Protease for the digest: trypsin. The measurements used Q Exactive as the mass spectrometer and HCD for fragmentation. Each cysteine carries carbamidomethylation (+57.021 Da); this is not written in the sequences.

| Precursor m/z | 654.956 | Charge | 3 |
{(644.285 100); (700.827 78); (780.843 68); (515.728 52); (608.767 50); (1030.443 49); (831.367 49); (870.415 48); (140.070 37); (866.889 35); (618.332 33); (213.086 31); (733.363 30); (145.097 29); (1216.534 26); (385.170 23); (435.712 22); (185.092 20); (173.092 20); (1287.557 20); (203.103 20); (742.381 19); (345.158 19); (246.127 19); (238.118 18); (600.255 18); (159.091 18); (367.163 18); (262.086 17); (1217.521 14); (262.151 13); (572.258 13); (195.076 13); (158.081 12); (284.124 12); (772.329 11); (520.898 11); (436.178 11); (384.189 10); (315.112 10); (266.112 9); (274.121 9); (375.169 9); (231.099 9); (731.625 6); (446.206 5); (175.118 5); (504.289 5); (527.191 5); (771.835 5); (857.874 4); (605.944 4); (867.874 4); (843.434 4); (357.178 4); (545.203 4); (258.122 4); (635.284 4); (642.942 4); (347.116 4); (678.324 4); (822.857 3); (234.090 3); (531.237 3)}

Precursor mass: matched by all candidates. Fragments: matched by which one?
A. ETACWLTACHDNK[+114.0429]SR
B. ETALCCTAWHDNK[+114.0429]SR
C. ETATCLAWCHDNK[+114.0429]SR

C, which is ETATCLAWCHDNK[+114.0429]SR. For the b and y ions, the match counts are 12 for A, 10 for B and 18 for C.

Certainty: 99%
Assignments:
y1	175.118
y2	262.151
y3	504.289
y4	618.332
y5	733.363
y6	870.415
y6++	435.712
y7	1030.443
y7++	515.728
y8	1216.534
y8++	608.767
y9	1287.557
y9++	644.285
y10++	700.827
y11++	780.843
y12++	831.367
y13++	866.889
b2	231.099
y8-NH3++	600.255
y9-H2O++	635.284
y11-H2O++	771.835
y11-NH3++	772.329
y12-NH3++	822.857
y13-H2O++	857.874
b2-H2O	213.086
b3-H2O	284.124
b4-H2O	385.170
b5-H2O	545.203
a2	203.103
internal TA-CO	145.097
internal TA	173.092
internal TC-CO	234.090
internal CL-CO	246.127
internal AW	258.122
internal TC	262.086
internal CL	274.121
internal CLA	345.158
internal WC	347.116
internal TCL	375.169
internal ATCL	446.206
internal CLAW	531.237
imm(W)	159.091